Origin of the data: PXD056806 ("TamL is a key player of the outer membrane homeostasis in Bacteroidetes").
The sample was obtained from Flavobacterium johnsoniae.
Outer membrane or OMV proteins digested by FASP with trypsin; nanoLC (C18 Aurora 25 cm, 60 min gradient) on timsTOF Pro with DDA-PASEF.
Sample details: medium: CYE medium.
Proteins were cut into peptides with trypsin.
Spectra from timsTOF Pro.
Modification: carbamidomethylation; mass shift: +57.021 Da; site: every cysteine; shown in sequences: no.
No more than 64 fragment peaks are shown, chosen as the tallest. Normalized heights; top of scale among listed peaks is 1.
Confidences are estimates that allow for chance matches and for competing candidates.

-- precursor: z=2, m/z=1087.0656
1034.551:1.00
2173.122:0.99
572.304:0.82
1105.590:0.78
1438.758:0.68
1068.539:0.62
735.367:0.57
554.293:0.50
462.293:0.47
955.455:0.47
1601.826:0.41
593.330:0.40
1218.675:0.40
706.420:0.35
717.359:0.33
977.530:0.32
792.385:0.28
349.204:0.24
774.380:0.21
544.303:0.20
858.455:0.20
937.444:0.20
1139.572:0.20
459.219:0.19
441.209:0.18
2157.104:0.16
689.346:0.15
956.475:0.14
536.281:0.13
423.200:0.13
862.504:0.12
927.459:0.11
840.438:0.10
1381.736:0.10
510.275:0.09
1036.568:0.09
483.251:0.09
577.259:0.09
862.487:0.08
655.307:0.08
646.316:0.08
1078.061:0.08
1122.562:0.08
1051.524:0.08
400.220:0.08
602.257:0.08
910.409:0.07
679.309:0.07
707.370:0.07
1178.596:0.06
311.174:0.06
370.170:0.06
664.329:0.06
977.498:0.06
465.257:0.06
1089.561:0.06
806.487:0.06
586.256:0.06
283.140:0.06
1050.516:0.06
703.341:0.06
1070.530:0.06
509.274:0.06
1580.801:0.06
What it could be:
* GATASALYGYLAGN(+0.98)GVLMITTK, secure
PTMs: deamidation on N14
Elemental formula: C97H157N23O31S
Theoretical neutral mass: 2172.1137 Da
Precursor mass error: +1.4 ppm
Bonds covered: 13 of 21
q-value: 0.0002
Protein: SusC-like TonB-dependent receptor (Fjoh_0403, A5FMY7)
Measured neutral mass: 2172.117 Da
Order not fixed by the main ion series: G1-A6, G15-V16, T20-K22
Explained peaks:
b4-18 283.140
y3 349.204
b5-18 370.170
b6-18 441.209
b6 459.219
y4 462.293
b7-18 554.293
b7 572.304
y5 593.330
y6 706.420
a8 707.370
b8-18 717.359
b8 735.367
b9-18 774.380
b9 792.385
y8 862.504
a10 927.459
b10-18 937.444
b10 955.455
y9 977.530
y10 1034.551
b11-18 1050.516
b11-18 13C 1051.524
b11 1068.539
p-18^2 1078.061
y11 1105.590
b12 1139.572
b13-18 1178.596
y12 1218.675
y13 1381.736
y14 1438.758
b17 1580.801
y15 1601.826
p 2173.122